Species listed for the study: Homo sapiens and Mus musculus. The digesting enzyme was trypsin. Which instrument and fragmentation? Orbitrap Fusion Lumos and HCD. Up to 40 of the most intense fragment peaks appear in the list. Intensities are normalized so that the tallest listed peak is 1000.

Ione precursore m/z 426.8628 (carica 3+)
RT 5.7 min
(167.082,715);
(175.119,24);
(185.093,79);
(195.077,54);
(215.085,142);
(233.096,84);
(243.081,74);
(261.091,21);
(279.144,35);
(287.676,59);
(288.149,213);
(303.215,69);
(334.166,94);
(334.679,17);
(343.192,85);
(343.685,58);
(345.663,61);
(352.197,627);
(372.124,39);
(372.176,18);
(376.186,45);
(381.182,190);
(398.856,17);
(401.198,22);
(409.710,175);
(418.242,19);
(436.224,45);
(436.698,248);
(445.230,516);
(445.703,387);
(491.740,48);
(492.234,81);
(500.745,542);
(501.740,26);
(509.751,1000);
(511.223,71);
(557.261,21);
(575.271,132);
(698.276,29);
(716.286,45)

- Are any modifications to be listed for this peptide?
  No, there is none to report.

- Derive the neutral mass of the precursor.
  1277.567 Da. Working: subtract the proton mass 1.00728 from the m/z, then multiply by 3.

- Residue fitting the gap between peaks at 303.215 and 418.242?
  For a gap of 115.027, the match is aspartate (D), with residue mass 115.027.

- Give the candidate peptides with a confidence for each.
    EMEADERDRK - 99%

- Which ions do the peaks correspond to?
  233.096	a2
243.081	b2-H2O
261.091	b2
287.676	y4^2
303.215	y2
343.192	y5-H2O^2
343.685	y5-NH3^2
352.197	y5^2
372.124	b3-H2O
401.198	y6-NH3^2
409.710	y6^2
418.242	y3
436.224	y7-H2O^2
445.230	y7^2
500.745	y8-H2O^2
509.751	y8^2
575.271	y9^2